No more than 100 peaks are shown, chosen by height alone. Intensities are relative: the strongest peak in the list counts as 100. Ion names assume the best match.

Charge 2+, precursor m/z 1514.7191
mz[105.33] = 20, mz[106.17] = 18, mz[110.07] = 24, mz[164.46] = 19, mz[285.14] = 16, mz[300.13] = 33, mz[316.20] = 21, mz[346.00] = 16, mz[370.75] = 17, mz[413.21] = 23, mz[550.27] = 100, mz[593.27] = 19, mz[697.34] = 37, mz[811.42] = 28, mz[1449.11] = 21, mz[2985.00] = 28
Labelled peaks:
ion	m/z
y5	593.27
b2	300.13
b3	413.21
b4	550.27
b5	697.34
imm(H)	110.07
Call: [Carbamyl]-QQLHFISSYLPAFQNDFENLSTEEK (0.40) / something unlisted (0.60)
Precursor neutral mass: 3027.424 Da

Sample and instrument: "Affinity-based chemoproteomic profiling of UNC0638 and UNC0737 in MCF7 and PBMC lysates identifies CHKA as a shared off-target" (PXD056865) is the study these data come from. Sample origin: Homo sapiens. Digestion of the proteins employed trypsin. Acquisition was done on Q Exactive. Fragments with a clear isotope pattern were recalculated as singly charged ions.